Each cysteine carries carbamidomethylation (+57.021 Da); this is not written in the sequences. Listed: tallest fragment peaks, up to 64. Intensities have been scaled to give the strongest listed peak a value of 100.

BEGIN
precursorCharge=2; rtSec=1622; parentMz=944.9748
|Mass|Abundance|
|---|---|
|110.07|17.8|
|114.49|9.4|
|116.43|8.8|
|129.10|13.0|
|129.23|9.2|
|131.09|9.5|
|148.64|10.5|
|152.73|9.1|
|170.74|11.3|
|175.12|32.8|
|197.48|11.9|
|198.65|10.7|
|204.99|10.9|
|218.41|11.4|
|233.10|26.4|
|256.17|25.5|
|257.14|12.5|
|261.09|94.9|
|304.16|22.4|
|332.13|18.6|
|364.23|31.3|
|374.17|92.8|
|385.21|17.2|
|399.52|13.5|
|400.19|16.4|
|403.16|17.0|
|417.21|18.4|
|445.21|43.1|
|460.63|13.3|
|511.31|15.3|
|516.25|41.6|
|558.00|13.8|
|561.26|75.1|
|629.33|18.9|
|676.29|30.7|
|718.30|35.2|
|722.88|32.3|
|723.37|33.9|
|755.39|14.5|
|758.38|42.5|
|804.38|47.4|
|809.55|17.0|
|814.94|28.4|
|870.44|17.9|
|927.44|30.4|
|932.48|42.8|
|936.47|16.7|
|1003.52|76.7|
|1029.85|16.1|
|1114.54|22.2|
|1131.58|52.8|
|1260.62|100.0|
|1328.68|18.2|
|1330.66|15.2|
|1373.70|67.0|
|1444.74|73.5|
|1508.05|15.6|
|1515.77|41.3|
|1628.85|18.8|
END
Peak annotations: 175.12 = y1 +R, 304.16 = y2 +E, 561.26 = y4 +QE, 676.29 = y5 +D, 804.38 = y6 +K, 932.48 = y7 +K, 1003.52 = y8 +A, 1131.58 = y9 +Q, 1260.62 = y10 +E, 1373.70 = y11 +L, 1444.74 = y12 +A, 722.88 = y12++, 1515.77 = y13 +A, 1628.85 = y14 +L, 814.94 = y14++, 261.09 = b2 +ME, 374.17 = b3 +L, 445.21 = b4 +A, 516.25 = b5 +A, 629.33 = b6 +L, 1328.68 = b12, 1114.54 = y9-NH3, 233.10 = a2, 417.21 = a4, 936.47 = precursor-NH3++, 256.17 = int. LAA, 385.21 = int. ELAA, 723.37 = y12++ isotope
Plausible peptides:
#1 MELAALEQAKKDQEER (confidence 99%)
Mods: none
Elemental formula: C78H133N23O29S
Theoretical neutral mass: 1887.9360 Da
Precursor error: -0.5 ppm
Explained intensity: 71%
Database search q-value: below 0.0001
Neutral mass: 1887.935 Da
Residues the ladder does not order: M1-E2, Q13-E14

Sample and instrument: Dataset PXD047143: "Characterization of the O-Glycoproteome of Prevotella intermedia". Species of origin: Prevotella intermedia ATCC 25611 = DSM 20706. Experimental condition: strain: ATCC 25611. Digestion enzyme: trypsin. These spectra were measured on Orbitrap Fusion Lumos.